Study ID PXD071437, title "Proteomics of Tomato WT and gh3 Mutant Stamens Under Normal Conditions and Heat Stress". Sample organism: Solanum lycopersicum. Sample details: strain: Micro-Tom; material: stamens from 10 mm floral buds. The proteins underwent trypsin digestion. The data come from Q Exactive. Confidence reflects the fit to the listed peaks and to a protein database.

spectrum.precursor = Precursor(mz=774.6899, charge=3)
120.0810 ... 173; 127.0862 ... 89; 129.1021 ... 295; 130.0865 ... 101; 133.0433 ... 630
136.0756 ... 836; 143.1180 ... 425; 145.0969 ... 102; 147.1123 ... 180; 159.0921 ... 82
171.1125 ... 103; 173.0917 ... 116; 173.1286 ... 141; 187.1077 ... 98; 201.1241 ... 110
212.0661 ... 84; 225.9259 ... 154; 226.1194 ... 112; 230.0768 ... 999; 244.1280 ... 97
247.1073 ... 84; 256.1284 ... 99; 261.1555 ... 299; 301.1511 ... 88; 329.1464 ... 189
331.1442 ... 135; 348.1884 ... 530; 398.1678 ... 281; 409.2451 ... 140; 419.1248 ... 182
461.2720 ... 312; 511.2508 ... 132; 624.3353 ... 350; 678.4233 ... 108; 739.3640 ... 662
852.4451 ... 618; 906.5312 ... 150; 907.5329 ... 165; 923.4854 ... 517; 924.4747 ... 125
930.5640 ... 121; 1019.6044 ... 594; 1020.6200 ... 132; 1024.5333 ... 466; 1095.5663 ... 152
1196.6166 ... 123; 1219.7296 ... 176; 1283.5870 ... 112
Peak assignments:
ion	m/z
y1	147.1123
y2	261.1555
y3	348.1884
y4	461.2720
y5	624.3353
y6	739.3640
y7	852.4451
y8	923.4854
y9	1024.5333
y10	1095.5663
y11	1196.6166
b2	171.1125
b3	331.1442
y1-H2O	129.1021
y1-NH3	130.0865
y2-NH3	244.1280
a2	143.1180
int. TA-CO	145.0969
int. TA	173.0917
int. LS-CO	173.1286
int. LS	201.1241
int. C(cam)EE	419.1248
immonium C(cam)	133.0433
immonium Y	136.0756
Top candidate: GLC(cam)TLC(cam)EEYTATALDYLSNK [almost certain, 99%]
PTMs: carbamidomethylation on C3 and carbamidomethylation on C6
Molecular formula: C99H156N24O36S2
Calculated mass: 2321.0555 Da
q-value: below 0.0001
Species: Solanum lycopersicum
Neutral mass: 2321.048 Da
Stretches of unproven order: G1-L2, T4-Y9
Probable second peptide in the scan: DNVSILIDGVLYVK, 2+, precursor 774.44. Ions: b2 230.0768, b3 329.1464, y3 409.2451, y6 678.4233, y8 906.5312, y11 1219.7296